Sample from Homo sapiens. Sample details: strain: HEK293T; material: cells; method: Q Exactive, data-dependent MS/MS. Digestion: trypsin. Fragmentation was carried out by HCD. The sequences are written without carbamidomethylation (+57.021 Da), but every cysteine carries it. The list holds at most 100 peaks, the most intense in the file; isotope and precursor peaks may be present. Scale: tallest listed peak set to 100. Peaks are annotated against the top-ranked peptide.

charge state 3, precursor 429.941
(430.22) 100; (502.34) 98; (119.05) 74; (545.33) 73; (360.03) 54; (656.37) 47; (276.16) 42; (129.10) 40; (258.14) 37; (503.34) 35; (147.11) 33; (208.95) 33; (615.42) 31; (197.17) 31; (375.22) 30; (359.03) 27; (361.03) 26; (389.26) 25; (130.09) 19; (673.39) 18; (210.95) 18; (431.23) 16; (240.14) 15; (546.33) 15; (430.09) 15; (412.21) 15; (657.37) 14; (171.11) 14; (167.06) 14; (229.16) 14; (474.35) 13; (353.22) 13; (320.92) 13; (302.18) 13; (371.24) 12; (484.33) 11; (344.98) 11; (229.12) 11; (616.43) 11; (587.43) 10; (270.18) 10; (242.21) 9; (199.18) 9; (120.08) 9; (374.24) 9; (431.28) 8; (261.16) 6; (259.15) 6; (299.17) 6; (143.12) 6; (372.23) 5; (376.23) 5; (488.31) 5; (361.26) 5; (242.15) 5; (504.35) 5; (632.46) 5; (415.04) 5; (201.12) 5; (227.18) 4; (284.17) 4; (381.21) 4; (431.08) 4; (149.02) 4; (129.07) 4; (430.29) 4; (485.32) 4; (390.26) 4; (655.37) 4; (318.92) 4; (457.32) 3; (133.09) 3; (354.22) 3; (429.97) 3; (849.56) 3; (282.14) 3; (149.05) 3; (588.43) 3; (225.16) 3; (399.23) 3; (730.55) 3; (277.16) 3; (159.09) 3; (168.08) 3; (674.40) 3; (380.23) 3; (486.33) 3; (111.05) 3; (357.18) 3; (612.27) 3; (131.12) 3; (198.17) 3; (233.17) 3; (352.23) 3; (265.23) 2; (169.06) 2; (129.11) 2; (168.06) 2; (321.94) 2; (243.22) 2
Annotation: 120.08 (immonium F) | 129.10 (y1-H2O) | 130.09 (y1-NH3) | 143.12 (int(GL-CO)) | 147.11 (y1) | 171.11 (int(GL)) | 199.18 (int(LL-CO)) | 201.12 (int(VE-CO)) | 227.18 (int(LL)) | 229.12 (int(VE)) | 233.17 (int(FL-CO)) | 242.15 (int(LQ)) | 258.14 (y2-H2O) | 259.15 (y2-H2O M+1) | 261.16 (int(FL)) | 270.18 (int(GLV)) | 276.16 (y2) | 277.16 (y2 M+1) | 299.17 (int(LQG)) | 361.26 (a3) | 371.24 (b3-H2O) | 372.23 (b3-NH3) | 374.24 (int(FLL)) | 375.22 (y3) | 376.23 (y3 M+1) | 389.26 (b3) | 390.26 (b3 M+1) | 399.23 (int(GLVE)) | 474.35 (a4) | 484.33 (b4-H2O) | 488.31 (y4) | 502.34 (b4) | 503.34 (b4 M+1) | 504.35 (b4 M+2) | 545.33 (y5) | 546.33 (y5 M+1) | 587.43 (a5) | 588.43 (a5 M+1) | 615.42 (b5) | 616.43 (b5 M+1) | 655.37 (y6-H2O) | 656.37 (y6-NH3) | 657.37 (y6-NH3 M+1) | 673.39 (y6) | 674.40 (y6 M+1)
Putative IDs:
  KFLLLQGLVEK (confident)
PTMs: none | Elemental formula: C62H106N14O15 | Intensity explained: 55% | Bond coverage: 8 of 10 | Protein match: U3 small nucleolar RNA-associated protein 15 homolog (UTP15, Q8TED0) | Position in protein: 462-472 | Taxon: Homo sapiens | Measured neutral mass: 1286.801 Da | Residues whose order the peaks leave open: K1-L3